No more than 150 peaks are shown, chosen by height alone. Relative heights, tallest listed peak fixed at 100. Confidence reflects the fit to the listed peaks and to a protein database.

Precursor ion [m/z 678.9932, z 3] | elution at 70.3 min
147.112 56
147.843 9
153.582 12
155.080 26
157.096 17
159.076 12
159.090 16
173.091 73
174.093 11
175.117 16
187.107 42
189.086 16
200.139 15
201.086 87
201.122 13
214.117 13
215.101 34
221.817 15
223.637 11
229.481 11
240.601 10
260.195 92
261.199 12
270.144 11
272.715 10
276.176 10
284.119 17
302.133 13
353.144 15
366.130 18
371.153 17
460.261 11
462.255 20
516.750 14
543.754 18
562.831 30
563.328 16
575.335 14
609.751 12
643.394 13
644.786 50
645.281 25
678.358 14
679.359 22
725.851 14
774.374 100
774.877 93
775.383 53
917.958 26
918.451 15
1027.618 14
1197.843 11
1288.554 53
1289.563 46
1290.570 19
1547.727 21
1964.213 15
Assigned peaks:
147.112 → y1 +K
260.195 → y2 +L
462.255 → y4 +SD
575.335 → y5 +L
725.851 → y12 2+
1547.727 → y13 +P
774.374 → y13 2+
917.958 → y16 2+ +TSV
201.086 → b2 +AE
302.133 → b3 +T
284.119 → b3-H2O
371.153 → b4-H2O
173.091 → a2
155.080 → internal PG
187.107 → internal SV
189.086 → internal TS
201.122 → internal LS
159.090 → W immonium
174.093 → a2 M+1
261.199 → y2 M+1
774.877 → y13 2+ M+1
775.383 → y13 2+ M+2
918.451 → y16 2+ M+1
Possible sequences:
1) AETSVPGSMREEWLSDLK, probability 90%
Modifications: none; Theoretical neutral mass: 2033.9728 Da; Precursor error: -7.4 ppm; Explained intensity: 58%; Bonds covered: 8 of 17; Protein: DUF3501 domain-containing protein (NITMOv2_4339, A0A0K2GIE2); Taxon: Nitrospira moscoviensis; Order not fixed by the main ion series: A1-E2, S4-V5, G7-W13, S15-D16

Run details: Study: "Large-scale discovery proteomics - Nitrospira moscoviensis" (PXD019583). Source species: Nitrospira moscoviensis. Recorded for this sample: run type: fraction series; strain: M-1; genome: NZ_CP011801.1; material: cells; medium: NOB mineral salts medium with nitrite; setting: membrane bioreactor, steady state; extract: soluble protein fraction, high pH reversed-phase fractionated; fraction: high pH fraction 4. Digestion: trypsin. Measured on Q Exactive.